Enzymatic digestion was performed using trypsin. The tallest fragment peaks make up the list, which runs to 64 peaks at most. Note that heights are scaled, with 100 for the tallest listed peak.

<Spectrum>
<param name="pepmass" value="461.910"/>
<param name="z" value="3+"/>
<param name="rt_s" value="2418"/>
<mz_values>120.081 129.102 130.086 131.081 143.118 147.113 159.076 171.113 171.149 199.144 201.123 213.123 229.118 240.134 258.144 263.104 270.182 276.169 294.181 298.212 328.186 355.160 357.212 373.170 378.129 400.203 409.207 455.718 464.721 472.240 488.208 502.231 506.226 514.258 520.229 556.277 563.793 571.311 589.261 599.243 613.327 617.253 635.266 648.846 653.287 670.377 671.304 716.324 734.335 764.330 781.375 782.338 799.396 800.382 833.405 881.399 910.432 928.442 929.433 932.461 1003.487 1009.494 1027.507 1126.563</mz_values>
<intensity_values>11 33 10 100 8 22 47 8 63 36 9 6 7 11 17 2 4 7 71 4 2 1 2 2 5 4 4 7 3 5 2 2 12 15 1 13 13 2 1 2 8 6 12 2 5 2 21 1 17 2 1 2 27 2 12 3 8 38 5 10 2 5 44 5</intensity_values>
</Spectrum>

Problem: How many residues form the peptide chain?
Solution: Residue count: 12.

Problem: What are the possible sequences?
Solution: SAVVVEKDFDFK [confident, 99%]

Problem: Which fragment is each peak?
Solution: 120.081: imm(F), 129.102: y1-H2O, 130.086: y1-NH3, 131.081: a2, 143.118: AV-CO internal, 147.113: y1, 159.076: b2, 171.113: AV internal, 171.149: VV-CO internal, 199.144: VV internal, 201.123: VE-CO internal, 229.118: VE internal, 240.134: b3-H2O, 258.144: b3, 263.104: DF internal, 270.182: AVV internal, 276.169: y2-H2O, 294.181: y2, 298.212: VVV internal, 328.186: VVE internal, 355.160: EKD-H2O internal, 357.212: b4, 373.170: EKD internal, 378.129: DFD internal, 400.203: y6^2+, 409.207: y3, 455.718: y7-H2O^2+, 464.721: y7^2+, 472.240: VEKD internal, 506.226: KDFD internal, 514.258: y8^2+, 556.277: y4, 563.793: y9^2+, 613.327: y10^2+, 648.846: y11^2+, 653.287: y5-H2O, 671.304: y5, 799.396: y6, 910.432: y7-H2O, 928.442: y7, 1009.494: y8-H2O, 1027.507: y8

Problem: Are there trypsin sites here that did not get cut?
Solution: After K7; 1 in total.

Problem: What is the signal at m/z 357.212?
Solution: You are looking at b4 at m/z 357.212, which corresponds to the first 4 residues (SAVV), charge 1+.

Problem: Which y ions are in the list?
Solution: y1, y2, y3, y4, y5, y6, y7, y8, y9, y10 and y11.

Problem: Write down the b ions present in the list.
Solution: b2, b3 and b4.